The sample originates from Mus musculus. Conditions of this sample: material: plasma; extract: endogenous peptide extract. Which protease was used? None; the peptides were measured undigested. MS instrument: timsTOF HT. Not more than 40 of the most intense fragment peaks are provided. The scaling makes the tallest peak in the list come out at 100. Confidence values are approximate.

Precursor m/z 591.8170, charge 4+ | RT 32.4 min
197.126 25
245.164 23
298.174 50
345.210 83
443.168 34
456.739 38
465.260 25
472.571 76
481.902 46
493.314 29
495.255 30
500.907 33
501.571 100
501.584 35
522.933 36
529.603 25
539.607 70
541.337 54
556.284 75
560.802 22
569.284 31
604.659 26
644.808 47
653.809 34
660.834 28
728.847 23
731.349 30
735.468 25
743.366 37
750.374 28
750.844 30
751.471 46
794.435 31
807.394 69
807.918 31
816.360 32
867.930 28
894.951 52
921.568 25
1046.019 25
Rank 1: GRNDLMEYAKQHGIPIPVTPK, 90%
Modifications: none | Calculated monoisotopic mass: 2363.2420 Da | Share of listed intensity explained: 39% | Backbone bonds with an ion: 8 of 20 | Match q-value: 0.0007 | Protein's organism: Mus musculus | Measured neutral mass: 2363.239 Da
Peaks accounted for: 298.174 int. PVT | 345.210 y3 | 481.902 b12+++ | 500.907 b13+++ | 541.337 y5 | 556.284 b5 | 644.808 b11-H2O++ | 653.809 b11++ | 750.844 b13++ | 751.471 y7 | 807.394 b14++ | 816.360 b7 | 921.568 y9